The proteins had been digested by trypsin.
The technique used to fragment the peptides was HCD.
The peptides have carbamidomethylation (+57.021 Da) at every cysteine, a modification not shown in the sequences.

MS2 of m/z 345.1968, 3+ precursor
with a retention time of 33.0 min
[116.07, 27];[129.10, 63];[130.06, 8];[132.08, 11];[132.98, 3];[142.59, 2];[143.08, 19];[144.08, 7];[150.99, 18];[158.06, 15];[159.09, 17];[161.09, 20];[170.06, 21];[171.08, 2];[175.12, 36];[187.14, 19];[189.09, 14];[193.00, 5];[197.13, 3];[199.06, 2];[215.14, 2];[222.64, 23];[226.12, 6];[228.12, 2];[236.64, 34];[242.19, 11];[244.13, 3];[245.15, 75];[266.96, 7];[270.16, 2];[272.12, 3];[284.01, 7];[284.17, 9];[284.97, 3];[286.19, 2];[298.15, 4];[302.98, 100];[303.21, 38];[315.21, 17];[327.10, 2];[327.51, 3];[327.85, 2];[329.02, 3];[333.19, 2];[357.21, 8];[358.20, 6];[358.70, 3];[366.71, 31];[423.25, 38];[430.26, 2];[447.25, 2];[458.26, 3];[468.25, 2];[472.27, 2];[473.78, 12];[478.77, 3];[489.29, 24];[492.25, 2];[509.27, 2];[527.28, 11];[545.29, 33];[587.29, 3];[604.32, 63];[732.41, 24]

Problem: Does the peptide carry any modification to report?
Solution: No reportable modification.

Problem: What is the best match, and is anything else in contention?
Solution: STLKDWKR
Probability correct: 99%
Other candidates: none close

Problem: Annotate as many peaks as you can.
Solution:
  175.12 y1
  303.21 y2
  489.29 y3
  245.15 y3(2+)
  604.32 y4
  732.41 y5
  366.71 y5(2+)
  423.25 y6(2+)
  473.78 y7(2+)
  189.09 b2
  430.26 b4
  545.29 b5
  286.19 y2-17
  236.64 y3-17(2+)
  587.29 y4-17
  358.20 y5-17(2+)
  171.08 b2-18
  527.28 b5-18
  161.09 a2
  187.14 internal-TL-28
  197.13 internal-TL-18
  215.14 internal-TL
  242.19 internal-LK
  244.13 internal-KD
  357.21 internal-LKD
  458.26 internal-TLKD
  159.09 W immonium

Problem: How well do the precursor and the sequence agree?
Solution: The m/z calculates to 345.1978, so the error is -3.0 ppm.